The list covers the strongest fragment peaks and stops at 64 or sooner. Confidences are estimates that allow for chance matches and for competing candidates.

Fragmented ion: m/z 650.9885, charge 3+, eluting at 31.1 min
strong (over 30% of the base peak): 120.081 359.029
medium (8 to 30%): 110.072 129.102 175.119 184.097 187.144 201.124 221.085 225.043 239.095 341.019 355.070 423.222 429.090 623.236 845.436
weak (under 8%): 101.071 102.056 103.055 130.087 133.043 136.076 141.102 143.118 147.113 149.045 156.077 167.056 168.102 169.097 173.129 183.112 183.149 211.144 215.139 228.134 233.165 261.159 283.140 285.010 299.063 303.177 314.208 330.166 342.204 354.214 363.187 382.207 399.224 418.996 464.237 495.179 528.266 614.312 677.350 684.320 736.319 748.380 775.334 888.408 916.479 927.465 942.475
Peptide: K[Succinyl]LGESC[Carbamidomethyl]IFAPANVTSEK
Conf.: almost certain, 99%
Mods: succinylation on K1 and carbamidomethylation on C6 | Formula: C84H135N21O30S | Calculated monoisotopic mass: 1949.9404 Da | Explained intensity: 42% | Protein: 3-hydroxyacyl-CoA dehydrogenase type-2 (Hsd17b10, O08756) | Residues: 53-69 | Organism: Mus musculus | Measured neutral mass: 1949.944 Da | Stretches of unproven order: K1-L2, S5-C6, N12-V13, S15-E16
Annotated peaks:
immonium E	102.06
immonium F	120.08
y1-18	129.10
y1-17	130.09
immonium C(cam)	133.04
y1	147.11
a1	201.12
int. PAN	283.14
a2	314.21
y6-18^2	330.17
b2	342.20
y3	363.19
int. PANV	382.21
b3	399.22
y8^2	423.22
y4	464.24
b4	528.27
y6	677.35
y7	748.38
b6	775.33
y8	845.44
b7	888.41
y9	916.48

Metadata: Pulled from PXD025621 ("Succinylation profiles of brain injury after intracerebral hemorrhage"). Organism: Mus musculus. Conditions of this sample: strain: C57BL/6; material: brain tissue; treatment: sham (saline injection); time: 3 days after surgery; extract: succinyllysine-enriched peptides. Proteins were proteolysed with trypsin. Instrument and fragmentation method: Q Exactive HF, HCD.